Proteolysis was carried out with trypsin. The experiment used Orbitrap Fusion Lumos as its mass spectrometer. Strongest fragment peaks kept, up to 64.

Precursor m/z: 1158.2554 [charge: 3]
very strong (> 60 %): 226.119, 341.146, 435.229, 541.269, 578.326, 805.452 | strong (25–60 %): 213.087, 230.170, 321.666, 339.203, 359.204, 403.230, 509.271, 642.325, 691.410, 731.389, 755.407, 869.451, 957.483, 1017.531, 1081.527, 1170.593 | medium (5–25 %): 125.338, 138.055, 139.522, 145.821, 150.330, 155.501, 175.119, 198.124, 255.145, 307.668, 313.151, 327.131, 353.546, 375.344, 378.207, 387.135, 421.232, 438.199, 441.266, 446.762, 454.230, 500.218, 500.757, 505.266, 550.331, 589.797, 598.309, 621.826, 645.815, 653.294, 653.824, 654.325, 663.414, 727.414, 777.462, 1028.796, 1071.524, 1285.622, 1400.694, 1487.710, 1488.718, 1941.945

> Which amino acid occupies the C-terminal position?
R (arginine).

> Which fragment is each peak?
175.12 [y_1]; 230.17 [cleaved tag]; 255.15 [y_2-NH3]; 313.15 [b_3-NH3²⁺]; 321.67 [b_3²⁺]; 327.13 [internal NPD]; 339.20 [internal PQL]; 341.15 [internal DPQ]; 359.20 [y_3]; 378.21 [b_4²⁺]; 387.14 [internal PEC(+57.02)]; 435.23 [b_5²⁺]; 438.20 [internal PDPQ]; 441.27 [b_2-CH4SO]; 454.23 [internal DPQL]; 500.22 [internal PEC(+57.02)L]; 505.27 [b_2]; 541.27 [b_7²⁺]; 578.33 [b_3-CH4SO]; 589.80 [b_8²⁺]; 642.33 [b_3]; 653.82 [b_9²⁺]; 654.33 [b_9²⁺ 13C]; 691.41 [b_4-CH4SO]; 727.41 [a_4]; 731.39 [y_6]; 755.41 [b_4]; 805.45 [b_5-CH4SO]; 869.45 [b_5]; 957.48 [y_8]; 1017.53 [b_7-CH4SO]; 1071.52 [y_9]; 1081.53 [b_7]; 1170.59 [y_10]; 1285.62 [y_11]; 1487.71 [y_13]

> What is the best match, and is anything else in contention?
(+229.16)-M(+15.99)QHLNPDPQLIPDQITTDVNPEC(+57.02)LVSPR
Reliability: 99%
Alternatives: -

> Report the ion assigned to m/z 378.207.
m/z 378.207, ion b_4²⁺, the first 4 residues (MQHL), charge 2+.

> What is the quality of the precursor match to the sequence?
The computed m/z is 1158.2516; the error is therefore +3.3 ppm.